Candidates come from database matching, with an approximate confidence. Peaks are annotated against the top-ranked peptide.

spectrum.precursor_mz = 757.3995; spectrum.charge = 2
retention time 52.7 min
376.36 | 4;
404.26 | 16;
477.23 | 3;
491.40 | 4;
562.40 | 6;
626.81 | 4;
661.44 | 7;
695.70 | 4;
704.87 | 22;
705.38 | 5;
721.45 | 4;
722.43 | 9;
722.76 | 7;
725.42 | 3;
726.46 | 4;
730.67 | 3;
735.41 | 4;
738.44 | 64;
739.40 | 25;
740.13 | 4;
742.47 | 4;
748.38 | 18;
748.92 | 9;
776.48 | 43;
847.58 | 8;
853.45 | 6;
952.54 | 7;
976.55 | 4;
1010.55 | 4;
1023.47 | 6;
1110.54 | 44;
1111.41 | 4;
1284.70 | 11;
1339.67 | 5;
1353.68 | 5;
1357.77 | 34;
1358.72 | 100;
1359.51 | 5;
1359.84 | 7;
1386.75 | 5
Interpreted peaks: 738.44 [y7]; 853.45 [y8]; 952.54 [y9]; 1023.47 [y10]; 1110.54 [y11]; 404.26 [b1]; 491.40 [b2]; 562.40 [b3]; 661.44 [b4]; 776.48 [b5]; 847.58 [b6]; 1010.55 [b7]; 1339.67 [b11]; 721.45 [y7-NH3]; 376.36 [a1]; 748.38 [parent-H2O 2+]; 739.40 [y7 M+1]; 1111.41 [y11 M+1]
Top candidate: [TMTpro]-VSAVDAYGNASR
Confidence: 0.99
Elemental formula: C58[13C]7H105N17[15N]2O22; Calculated monoisotopic mass: 1512.7857 Da; Precursor error: -0.8 ppm; Explained intensity: 52%; Bond coverage: 8 of 11; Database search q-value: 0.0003; Species: Streptomyces formicae; Measured neutral mass: 1512.784 Da; Order not shown by the fragments: G8-S11

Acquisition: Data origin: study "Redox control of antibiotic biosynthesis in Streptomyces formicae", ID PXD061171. The sample was obtained from Streptomyces formicae. Enzyme used for proteolysis: trypsin. Setup: Orbitrap Eclipse, CID. Fragments were measured at unit resolution, so match them within 0.5 m/z.